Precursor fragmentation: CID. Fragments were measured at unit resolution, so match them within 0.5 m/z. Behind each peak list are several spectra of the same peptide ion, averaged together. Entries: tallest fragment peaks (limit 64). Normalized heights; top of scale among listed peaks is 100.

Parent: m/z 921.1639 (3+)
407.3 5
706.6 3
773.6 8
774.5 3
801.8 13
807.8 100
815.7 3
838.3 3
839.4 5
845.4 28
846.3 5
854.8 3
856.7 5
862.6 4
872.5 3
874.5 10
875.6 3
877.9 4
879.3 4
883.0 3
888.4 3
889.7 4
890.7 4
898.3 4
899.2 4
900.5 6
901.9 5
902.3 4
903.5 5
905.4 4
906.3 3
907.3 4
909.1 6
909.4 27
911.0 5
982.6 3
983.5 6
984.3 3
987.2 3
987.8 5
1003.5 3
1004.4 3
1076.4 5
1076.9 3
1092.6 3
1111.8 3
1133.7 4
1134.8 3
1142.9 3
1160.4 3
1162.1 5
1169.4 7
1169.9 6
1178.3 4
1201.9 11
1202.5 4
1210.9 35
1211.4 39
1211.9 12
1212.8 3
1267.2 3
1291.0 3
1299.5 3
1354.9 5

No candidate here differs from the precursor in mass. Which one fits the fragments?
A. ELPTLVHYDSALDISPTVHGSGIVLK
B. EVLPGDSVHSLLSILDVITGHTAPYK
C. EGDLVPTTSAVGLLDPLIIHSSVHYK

B
The number of matched b and y ions is 4 for A, 16 for B and 3 for C.

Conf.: confident, 99%
Annotated peaks: y23^3+ at 807.8, y23^2+ at 1210.9, y24^3+ at 845.4, y23-H2O^3+ at 801.8, y11 at 1201.9, y8 at 874.5, y7 at 773.6, y3 at 407.3, y9 at 987.8, y20^2+ at 1076.4, y8-H2O at 856.7, b23^2+ at 1178.3, b17^2+ at 888.4, y8 13C at 875.6, y7 13C at 774.5, b22^2+ at 1142.9